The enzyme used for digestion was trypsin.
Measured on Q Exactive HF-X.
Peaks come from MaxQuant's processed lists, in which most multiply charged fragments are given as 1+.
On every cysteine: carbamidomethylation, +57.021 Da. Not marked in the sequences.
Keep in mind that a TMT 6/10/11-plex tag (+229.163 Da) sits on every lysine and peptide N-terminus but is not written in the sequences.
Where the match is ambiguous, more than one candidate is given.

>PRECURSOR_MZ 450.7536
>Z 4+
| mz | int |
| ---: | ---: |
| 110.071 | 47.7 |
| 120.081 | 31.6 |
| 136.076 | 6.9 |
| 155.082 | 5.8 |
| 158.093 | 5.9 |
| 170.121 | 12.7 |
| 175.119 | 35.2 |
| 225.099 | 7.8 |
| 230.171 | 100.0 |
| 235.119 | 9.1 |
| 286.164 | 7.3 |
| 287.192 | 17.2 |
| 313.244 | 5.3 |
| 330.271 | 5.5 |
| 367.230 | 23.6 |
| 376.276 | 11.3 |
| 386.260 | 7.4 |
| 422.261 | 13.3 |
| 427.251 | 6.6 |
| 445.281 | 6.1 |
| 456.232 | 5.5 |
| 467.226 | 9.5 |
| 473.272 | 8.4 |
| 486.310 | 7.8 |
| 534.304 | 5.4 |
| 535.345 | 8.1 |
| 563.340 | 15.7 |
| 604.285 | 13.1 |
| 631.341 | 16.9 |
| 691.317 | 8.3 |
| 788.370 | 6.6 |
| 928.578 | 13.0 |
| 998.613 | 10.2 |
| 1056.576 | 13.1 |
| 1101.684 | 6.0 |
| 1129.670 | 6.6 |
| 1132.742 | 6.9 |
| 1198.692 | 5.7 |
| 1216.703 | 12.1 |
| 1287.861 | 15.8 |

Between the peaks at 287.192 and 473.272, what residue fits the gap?
Here the gap is 186.080, a match for tryptophan (W) with its residue mass of 186.079.

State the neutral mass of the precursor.
The calculation (m/z − 1.00728) × 4 returns 1798.985 Da.

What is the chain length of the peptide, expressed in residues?
It contains 12 residues.

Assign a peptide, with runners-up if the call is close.
GWTGIKENSGHR 99%

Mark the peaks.
tag ion: 230.171
imm(H): 110.071
y1+: 175.119
b1+: 287.192
b4+: 631.341
y7+: 1056.576
b2+: 473.272
a2+: 445.281
b6+: 1101.684
y1-NH3+: 158.093
y4+: 456.232